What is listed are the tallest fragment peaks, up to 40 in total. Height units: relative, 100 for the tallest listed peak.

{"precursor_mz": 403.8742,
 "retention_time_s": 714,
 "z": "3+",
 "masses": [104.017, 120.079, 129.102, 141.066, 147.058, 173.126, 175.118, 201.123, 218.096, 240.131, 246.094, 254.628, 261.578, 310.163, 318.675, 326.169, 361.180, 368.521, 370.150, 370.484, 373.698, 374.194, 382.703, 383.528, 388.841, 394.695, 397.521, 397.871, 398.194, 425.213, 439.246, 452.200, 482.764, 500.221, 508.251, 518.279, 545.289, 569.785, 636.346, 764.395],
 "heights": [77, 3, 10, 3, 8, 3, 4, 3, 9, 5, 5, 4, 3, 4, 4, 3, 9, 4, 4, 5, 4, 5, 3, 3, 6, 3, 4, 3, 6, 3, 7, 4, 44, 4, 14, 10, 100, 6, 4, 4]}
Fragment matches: [(175.118, "y1"), (361.180, "y3"), (508.251, "y4"), (254.628, "y4^2"), (636.346, "y5"), (318.675, "y5^2"), (764.395, "y6"), (382.703, "y6^2"), (439.246, "y7^2"), (482.764, "y8^2"), (518.279, "y9^2"), (246.094, "b2"), (425.213, "b7^2"), (310.163, "y5-17^2"), (373.698, "y6-18^2"), (374.194, "y6-17^2"), (147.058, "a1"), (218.096, "a2"), (397.871, "precursor-18^3"), (398.194, "precursor-17^3"), (120.079, "imm(F)")]
Peptide: C[Propionamide]ASLQKFGER
How sure: uncertain
Also possible: C[Propionamide]ASIQKFGER [uncertain]
Leucine and isoleucine cannot be told apart here.

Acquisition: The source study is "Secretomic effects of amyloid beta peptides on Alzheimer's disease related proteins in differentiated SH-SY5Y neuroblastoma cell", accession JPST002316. This sample is of Homo sapiens origin. Recorded for this sample: strain: SH-SY5Y; material: culture medium (secretome); differentiation: retinoic acid and BDNF; treatment: none; medium: DMEM with 10% FBS; method: nanoLC ZenoTOF 7600 DDA. Protease: trypsin. Note that fragmentation was by HCD.